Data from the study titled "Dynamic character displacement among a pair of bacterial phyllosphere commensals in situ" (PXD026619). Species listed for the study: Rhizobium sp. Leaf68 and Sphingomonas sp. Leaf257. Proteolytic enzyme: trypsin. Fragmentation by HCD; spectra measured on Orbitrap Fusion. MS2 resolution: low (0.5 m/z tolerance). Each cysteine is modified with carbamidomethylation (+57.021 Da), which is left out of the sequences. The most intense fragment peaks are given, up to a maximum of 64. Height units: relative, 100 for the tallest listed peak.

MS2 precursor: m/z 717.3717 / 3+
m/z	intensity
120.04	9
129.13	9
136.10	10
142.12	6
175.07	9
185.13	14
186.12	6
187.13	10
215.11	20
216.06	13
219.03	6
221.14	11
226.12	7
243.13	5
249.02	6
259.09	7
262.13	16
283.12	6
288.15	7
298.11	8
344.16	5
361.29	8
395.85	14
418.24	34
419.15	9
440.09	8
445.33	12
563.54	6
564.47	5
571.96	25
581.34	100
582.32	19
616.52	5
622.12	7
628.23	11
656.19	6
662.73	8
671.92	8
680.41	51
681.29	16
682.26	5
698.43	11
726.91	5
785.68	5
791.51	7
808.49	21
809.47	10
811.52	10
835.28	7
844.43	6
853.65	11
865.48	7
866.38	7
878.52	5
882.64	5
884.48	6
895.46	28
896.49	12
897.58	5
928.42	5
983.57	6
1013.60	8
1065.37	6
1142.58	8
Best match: LTDDPKTLEELSQVYGVSR (confidence 99%)
Elemental formula: C93H152N24O34 | Calculated mass: 2149.0903 Da | Error: +1.4 ppm | Share of listed intensity explained: 66% | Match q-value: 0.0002 | Source protein: RNA polymerase sigma factor RpoH (rpoH, A0A147IML1) | Protein positions: 252-270 | Measured neutral mass: 2149.093 Da
Matched peaks:
y1 175.07
y2 262.13
y3 361.29
y4 418.24
y5 581.34
y6 680.41
y7 808.49
y8 895.46
y15++ 853.65
b2 215.11
b4 445.33
b8 884.48
b9 1013.60
b10 1142.58
b10++ 571.96
b11++ 628.23
b12++ 671.92
y3-NH3 344.16
y7-NH3 791.51
y8-NH3 878.52
y15-H2O++ 844.43
b8-H2O 866.38
b13-H2O++ 726.91
a2 187.13
imm Y 136.10
y4 isotope 419.15
y5 isotope 582.32
y6 isotope 681.29
y7 isotope 809.47
y8 isotope 896.49